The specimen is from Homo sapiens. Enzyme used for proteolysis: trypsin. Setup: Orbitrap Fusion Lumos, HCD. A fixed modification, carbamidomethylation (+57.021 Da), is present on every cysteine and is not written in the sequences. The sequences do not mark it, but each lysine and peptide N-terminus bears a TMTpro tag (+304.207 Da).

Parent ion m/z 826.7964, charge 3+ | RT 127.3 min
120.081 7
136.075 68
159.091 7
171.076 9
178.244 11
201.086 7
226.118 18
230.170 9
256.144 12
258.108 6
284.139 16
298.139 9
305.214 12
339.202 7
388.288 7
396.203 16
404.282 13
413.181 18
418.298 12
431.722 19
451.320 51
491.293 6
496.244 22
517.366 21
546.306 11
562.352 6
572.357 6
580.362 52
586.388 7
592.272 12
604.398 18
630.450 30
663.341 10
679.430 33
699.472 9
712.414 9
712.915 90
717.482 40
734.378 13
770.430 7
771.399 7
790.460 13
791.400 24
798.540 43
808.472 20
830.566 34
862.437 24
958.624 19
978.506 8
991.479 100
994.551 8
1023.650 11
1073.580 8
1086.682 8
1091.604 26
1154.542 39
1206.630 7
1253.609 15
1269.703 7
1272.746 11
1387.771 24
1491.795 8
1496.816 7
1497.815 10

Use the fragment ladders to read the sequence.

Precursor (3+) at m/z 826.7964: neutral mass 2477.367 Da.

Starting from water plus a proton (19.018), the y series reads from the C-terminus:
y1 451.320: +432.302 = K(+304.21)
y2 580.362: +129.042 = E
y3 679.430: +99.068 = V
y4 808.472: +129.042 = E
y5 994.551: +186.079 = W
y6 1091.604: +97.053 = P
y7 1206.630: +115.026 = D
Last y -> MH+ (whole peptide): 1271.74 = an open gap

b series from the N-terminal end, starting value H+ (1.007):
b1 404.282: +403.275 = V with the terminal +304.21
b2 517.366: +113.084 = L/I
b3 604.398: +87.032 = S
b4 717.482: +113.084 = L/I
b5 830.566: +113.084 = L/I
b6 958.624: +128.058 = Q
b7 1086.682: +128.058 = Q
b ion 1272.746: +186.064 = a gap that fits W, or A + D, or E + G (order open)
b ion 1387.771: +115.025 = D

Putting the steps together: VLSLLQQ(186.064 Da)DPWEVEK. This is not a full sequence. L is written for L/I.

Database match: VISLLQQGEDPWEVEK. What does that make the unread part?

The gap of 186.064 is GE, calculated 186.064.
Peptide mass: 2477.366 Da (calculated).

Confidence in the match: 99%
Marked peaks:
immonium W: 159.09
tag ion: 305.21
b1: 404.28
PWE internal: 413.18
y1: 451.32
b2: 517.37
y6^2+: 546.31
y2-H2O: 562.35
y2: 580.36
b3-H2O: 586.39
b3: 604.40
y3: 679.43
b4-H2O: 699.47
b4: 717.48
y4-H2O: 790.46
y4: 808.47
b5: 830.57
b6: 958.62
y5: 994.55
b7: 1086.68
y6: 1091.60
y7: 1206.63
b9: 1272.75
b10: 1387.77